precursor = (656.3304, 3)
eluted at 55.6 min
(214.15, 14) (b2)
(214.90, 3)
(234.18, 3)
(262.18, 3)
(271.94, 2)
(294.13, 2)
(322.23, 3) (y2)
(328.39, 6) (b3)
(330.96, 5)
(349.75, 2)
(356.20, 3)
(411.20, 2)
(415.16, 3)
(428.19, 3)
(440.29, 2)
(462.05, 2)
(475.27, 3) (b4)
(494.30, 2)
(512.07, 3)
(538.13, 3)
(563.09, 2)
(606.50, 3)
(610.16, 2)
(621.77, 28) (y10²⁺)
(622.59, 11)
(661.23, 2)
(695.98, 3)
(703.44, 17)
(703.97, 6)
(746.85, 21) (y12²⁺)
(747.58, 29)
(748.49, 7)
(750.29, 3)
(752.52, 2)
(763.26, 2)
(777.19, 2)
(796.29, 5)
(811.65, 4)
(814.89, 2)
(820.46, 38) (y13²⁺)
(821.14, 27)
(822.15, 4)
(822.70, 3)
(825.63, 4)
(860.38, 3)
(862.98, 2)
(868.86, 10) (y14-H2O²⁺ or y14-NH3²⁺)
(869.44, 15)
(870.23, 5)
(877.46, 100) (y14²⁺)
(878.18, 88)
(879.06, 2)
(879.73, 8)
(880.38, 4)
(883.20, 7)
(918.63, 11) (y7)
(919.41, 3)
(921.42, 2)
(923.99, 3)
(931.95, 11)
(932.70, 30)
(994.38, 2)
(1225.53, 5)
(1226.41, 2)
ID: NVNFSYPARPEEQIFR (prob. 99%)
Mods: none
Monoisotopic mass: 1965.9697 Da
Explained intensity: 39%
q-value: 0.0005
Observed mass: 1965.969 Da
Specificity: one end was not made by the enzyme
Order taken from the database: N1-V2, S5-Y6, P7-R9, P10-I14, F15-R16

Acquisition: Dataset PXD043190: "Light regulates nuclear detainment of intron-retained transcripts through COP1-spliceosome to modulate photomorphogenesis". This one is from Arabidopsis thaliana. Recorded for this sample: genotype: DCS5 overexpression (YFP tag); treatment: immunoprecipitation bait DCS5 (YFP tag). The peptides result from digestion with trypsin. Spectra from Orbitrap Fusion, fragmentation method HCD. MS2 resolution: low (0.5 m/z tolerance).